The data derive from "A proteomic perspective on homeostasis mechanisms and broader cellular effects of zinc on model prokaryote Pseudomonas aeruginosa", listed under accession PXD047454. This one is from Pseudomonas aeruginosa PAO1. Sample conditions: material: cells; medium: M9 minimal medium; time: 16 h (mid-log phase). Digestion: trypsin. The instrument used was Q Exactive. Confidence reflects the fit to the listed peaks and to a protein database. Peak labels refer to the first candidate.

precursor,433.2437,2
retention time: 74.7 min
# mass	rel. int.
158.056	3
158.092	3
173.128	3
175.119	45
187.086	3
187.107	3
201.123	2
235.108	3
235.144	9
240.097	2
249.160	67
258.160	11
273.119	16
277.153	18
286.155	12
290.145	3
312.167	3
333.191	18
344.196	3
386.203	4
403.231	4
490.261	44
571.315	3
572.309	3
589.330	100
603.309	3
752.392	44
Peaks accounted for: 158.092 y(1)-NH3, 173.128 SI-CO internal, 175.119 y(1), 187.107 VS internal, 201.123 SI internal, 249.160 a(2), 273.119 y(2)-NH3, 277.153 b(2), 290.145 y(2), 386.203 y(3)-NH3, 403.231 y(3), 490.261 y(4), 571.315 y(5)-H2O, 589.330 y(5), 752.392 y(6)
Likeliest peptide: IYVSIDR
Match confidence: firm, 99%
Also possible: n/a
Modified residues: none
Elemental formula: C39H64N10O12
Theoretical neutral mass: 864.4705 Da
Precursor error: +2.7 ppm
Explained intensity: 83%
Protein match: Probable aldehyde dehydrogenase (PA2378, Q9I1A1)
Protein positions: 63-69
Neutral mass: 864.473 Da
Order not shown by the fragments: none